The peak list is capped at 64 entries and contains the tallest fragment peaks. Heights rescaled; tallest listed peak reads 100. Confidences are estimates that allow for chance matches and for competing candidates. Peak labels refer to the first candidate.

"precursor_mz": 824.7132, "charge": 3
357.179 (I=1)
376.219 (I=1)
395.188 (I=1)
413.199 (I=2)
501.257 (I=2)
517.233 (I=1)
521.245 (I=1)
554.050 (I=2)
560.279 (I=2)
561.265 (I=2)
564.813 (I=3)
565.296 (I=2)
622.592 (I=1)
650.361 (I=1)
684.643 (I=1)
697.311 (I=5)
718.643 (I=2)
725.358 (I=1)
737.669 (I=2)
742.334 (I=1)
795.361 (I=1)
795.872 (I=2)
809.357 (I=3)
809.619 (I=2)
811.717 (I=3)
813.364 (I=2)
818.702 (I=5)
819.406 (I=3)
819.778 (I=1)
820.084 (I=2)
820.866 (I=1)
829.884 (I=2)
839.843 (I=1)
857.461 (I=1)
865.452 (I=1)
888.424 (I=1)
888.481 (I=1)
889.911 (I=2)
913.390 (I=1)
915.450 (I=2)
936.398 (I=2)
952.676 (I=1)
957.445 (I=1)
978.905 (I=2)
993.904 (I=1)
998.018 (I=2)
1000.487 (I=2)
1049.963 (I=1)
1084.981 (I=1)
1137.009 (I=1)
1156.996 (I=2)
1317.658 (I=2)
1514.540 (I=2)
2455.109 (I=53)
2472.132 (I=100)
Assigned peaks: 376.219 (y4) | 1000.487 (y10) | 564.813 (y11 2+ +K) | 795.361 (y16 2+) | 888.424 (y17 2+ +W) | 413.199 (b3 +QFH) | 697.311 (b5 +FH) | 395.188 (b3-H2O) | 818.702 (precursor-H2O 3+) | 2472.132 (precursor)
Call: QFHFHWGSSDDKGSEHTIAGTK, probability 90%
Modified residues: none; Molecular formula: C109H154N32O35; Calculated mass: 2471.1254 Da; Backbone bonds with an ion: 6 of 21; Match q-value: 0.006; Order taken from the database: Q1-H3, F4-H5, G7-D11, G13-I18, A19-K22

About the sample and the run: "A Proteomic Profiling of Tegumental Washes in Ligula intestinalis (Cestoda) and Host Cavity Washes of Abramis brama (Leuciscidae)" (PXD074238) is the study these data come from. Sample details: extract: PBS wash with protease inhibitors. Digestion enzyme: trypsin. These spectra were measured on timsTOF Pro.